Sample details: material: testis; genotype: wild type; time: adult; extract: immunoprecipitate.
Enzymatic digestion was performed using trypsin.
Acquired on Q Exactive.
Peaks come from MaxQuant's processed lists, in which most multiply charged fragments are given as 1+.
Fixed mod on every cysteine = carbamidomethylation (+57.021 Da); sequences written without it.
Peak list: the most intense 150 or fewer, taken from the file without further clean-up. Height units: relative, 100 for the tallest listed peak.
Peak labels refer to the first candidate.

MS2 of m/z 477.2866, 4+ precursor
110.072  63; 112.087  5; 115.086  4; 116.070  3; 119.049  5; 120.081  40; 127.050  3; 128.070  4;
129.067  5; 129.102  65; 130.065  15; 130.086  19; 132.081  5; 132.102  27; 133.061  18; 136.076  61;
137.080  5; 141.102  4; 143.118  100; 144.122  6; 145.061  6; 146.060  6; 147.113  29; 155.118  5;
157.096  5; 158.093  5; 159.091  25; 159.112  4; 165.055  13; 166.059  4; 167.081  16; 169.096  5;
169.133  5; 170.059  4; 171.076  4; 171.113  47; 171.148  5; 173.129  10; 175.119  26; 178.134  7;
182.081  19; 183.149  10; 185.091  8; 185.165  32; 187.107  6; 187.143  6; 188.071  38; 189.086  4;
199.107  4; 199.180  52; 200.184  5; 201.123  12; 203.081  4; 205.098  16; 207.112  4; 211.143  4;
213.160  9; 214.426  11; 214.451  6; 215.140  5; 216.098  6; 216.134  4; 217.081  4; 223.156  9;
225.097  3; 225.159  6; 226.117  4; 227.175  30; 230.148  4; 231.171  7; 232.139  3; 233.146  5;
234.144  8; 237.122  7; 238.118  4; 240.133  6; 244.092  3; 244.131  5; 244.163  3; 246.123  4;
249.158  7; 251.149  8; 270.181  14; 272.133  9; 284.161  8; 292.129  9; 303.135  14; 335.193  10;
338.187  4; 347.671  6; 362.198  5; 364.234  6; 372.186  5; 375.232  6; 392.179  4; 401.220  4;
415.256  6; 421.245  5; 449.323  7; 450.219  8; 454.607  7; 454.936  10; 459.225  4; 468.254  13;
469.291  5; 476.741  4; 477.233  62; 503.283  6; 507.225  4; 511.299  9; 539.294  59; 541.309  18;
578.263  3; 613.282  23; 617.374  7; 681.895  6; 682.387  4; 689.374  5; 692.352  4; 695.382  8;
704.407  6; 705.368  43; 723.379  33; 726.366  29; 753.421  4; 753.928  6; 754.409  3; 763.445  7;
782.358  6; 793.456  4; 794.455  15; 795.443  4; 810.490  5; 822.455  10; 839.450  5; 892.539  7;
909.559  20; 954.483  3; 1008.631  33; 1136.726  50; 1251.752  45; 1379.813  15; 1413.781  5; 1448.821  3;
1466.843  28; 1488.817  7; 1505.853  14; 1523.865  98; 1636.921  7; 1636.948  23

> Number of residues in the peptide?
18 residues.

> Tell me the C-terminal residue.
Residue: arginine (R).

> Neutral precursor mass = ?
The calculation (m/z − 1.00728) × 4 returns 1905.117 Da.

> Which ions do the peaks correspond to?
[(143.118, "a_2"), (1523.865, "y_14"), (1136.726, "y_10"), (171.113, "b_2"), (1251.752, "y_11"), (1008.631, "y_9"), (1466.843, "y_13"), (175.119, "y_1"), (1636.948, "y_15"), (909.559, "y_8"), (541.309, "y_5"), (1379.813, "y_12"), (270.181, "b_3"), (1505.853, "y_14-H2O"), (892.539, "y_8-NH3"), (617.374, "y_11-H2O 2+"), (144.122, "a_2 iso1"), (753.928, "y_14-NH3 2+"), (681.895, "y_12-NH3 2+"), (158.093, "y_1-NH3"), (810.490, "y_7"), (112.087, "imm(R-NH3)"), (372.186, "internal QDK"), (1448.821, "y_13-H2O")]

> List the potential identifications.
- GLVLGSQDKVVLRPTAPR: very high, 99%

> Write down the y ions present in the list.
y1, y5, y7, y8, y9, y10, y11, y12, y13, y14 and y15.

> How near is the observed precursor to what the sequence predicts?
Theoretical m/z = 477.2863, thus error = +0.7 ppm.

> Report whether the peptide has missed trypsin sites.
The sequence shows 1: after K9.